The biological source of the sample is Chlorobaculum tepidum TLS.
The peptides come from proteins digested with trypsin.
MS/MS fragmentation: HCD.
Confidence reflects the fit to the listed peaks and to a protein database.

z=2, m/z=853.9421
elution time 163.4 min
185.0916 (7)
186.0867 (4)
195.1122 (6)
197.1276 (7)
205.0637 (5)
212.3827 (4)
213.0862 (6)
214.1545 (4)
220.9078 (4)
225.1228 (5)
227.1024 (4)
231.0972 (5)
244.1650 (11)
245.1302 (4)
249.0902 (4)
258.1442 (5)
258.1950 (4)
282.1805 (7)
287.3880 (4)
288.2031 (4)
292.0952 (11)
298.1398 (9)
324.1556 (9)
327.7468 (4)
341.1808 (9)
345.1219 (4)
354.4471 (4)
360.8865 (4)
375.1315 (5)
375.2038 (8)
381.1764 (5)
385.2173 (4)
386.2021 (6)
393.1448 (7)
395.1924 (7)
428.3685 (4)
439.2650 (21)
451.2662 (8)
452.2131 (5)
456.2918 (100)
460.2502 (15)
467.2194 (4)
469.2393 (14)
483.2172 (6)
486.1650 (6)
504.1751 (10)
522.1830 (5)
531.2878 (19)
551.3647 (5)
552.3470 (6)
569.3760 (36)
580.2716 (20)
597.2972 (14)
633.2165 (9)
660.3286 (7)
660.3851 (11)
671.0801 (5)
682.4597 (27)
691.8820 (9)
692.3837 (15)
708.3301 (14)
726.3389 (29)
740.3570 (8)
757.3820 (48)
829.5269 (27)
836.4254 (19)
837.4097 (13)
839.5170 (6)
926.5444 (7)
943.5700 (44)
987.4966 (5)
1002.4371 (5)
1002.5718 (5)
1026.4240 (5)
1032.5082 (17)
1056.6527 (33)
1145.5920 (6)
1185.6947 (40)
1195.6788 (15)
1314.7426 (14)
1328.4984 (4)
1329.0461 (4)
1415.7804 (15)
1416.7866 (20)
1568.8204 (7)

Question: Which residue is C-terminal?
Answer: Arginine, written R.

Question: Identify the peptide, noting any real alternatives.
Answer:
1. SGM[+15.9949]TEELNFILPALR: 99%

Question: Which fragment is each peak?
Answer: 205.06 is int. GM[+15.9949]; 213.09 is int. TE-H2O; 231.10 is int. TE; 249.09 is int. M[+15.9949]T; 282.18 is int. LPA; 288.20 is y2; 292.10 is b3; 375.13 is b4-H2O; 375.20 is int. LNF; 393.14 is b4; 439.27 is y4-NH3; 456.29 is y4; 504.18 is b5-H2O; 522.18 is b5; 552.35 is y5-NH3; 569.38 is y5; 633.22 is b6-H2O; 682.46 is y6; 829.53 is y7; 926.54 is y8-NH3; 943.57 is y8; 1056.65 is y9; 1185.69 is y10; 1314.74 is y11; 1415.78 is y12; 1416.79 is y12+i

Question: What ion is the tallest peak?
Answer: Identity of m/z 456.2918: y4 - the last 4 residues (PALR), charge 1+.